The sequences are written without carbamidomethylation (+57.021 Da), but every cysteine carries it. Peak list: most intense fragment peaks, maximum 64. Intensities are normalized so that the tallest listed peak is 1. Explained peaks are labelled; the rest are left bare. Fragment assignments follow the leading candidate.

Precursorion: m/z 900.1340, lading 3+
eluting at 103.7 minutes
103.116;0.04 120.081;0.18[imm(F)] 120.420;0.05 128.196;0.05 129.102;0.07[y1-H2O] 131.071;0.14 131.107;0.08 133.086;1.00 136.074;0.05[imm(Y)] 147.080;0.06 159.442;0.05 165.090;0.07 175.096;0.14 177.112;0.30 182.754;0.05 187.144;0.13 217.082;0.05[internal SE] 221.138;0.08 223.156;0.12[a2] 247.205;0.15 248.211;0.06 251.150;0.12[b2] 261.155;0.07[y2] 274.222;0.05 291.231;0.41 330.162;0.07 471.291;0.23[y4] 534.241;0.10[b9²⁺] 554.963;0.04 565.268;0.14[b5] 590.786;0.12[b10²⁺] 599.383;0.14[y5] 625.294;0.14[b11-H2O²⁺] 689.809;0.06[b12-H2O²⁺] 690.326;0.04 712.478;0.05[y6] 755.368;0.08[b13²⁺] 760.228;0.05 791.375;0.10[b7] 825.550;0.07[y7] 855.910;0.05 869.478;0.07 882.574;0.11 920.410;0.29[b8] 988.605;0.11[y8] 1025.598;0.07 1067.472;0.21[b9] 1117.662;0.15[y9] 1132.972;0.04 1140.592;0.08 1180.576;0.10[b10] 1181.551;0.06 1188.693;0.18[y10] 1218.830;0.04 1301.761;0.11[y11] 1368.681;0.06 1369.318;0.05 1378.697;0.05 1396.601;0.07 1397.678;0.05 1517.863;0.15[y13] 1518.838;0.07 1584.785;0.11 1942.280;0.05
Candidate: HIQDAPEEFISELAEYLIKPLNK isolated at M+1
Est. probability: 0.90
Mods: none; Calculated mass: 2696.4061 Da; Source protein: E3 UFM1-protein ligase 1 (UFL1, O94874); Species: Homo sapiens; Residues whose order the peaks leave open: H1-I2, Q3-A5, P6-E7, S11-E12, P20-L21, N22-K23

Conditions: organism=Homo sapiens. The digesting enzyme was trypsin. Ion dissociation was performed by HCD.